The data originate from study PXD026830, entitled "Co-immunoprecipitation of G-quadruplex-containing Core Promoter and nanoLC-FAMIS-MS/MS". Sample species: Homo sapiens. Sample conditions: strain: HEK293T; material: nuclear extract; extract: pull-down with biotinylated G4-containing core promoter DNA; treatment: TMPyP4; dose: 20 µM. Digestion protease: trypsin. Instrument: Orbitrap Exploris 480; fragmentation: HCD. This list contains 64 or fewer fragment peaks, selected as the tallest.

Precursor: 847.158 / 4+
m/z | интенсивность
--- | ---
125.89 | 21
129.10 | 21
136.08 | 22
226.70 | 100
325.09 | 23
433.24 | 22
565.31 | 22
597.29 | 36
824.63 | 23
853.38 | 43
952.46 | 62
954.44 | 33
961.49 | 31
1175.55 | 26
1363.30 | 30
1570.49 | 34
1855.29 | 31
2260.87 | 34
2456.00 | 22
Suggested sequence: M[Oxidation]EKDVYAVLQLEAEEKEM[Oxidation]QQSEAQINTAK, probability 0.60
Neutral mass: 3384.603 Da
Annotated peaks:
y4 433.24
y9 961.49
b7 853.38
b8 952.46
b10++ 597.29
y1-H2O 129.10
imm. Y 136.08